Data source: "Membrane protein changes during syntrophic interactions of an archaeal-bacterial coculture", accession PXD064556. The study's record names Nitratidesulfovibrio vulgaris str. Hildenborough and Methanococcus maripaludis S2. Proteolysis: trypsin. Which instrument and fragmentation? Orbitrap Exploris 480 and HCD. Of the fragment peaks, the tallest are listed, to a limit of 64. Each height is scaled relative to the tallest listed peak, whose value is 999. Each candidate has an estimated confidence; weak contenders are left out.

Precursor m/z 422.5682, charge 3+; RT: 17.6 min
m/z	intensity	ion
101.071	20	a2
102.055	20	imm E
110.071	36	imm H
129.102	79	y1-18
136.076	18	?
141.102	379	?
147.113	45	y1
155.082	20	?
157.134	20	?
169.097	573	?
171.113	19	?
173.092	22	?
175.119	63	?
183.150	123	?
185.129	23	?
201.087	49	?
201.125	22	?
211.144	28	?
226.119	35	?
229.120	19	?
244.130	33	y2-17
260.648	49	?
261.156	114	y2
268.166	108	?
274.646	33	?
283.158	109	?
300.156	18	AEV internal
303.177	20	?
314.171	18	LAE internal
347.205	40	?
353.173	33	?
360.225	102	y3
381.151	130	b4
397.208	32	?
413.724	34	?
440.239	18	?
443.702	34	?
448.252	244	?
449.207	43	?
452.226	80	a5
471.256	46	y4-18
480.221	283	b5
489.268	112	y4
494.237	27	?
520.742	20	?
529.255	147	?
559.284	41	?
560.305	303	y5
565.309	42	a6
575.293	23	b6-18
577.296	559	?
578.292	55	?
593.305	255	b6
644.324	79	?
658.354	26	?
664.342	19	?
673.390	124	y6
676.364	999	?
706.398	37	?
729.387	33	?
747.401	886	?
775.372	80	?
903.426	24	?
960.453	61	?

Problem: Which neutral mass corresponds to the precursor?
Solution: 1264.683 Da = 3 × (m/z − 1.00728).

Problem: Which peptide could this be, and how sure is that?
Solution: AGHDVILAEVNK [0.99]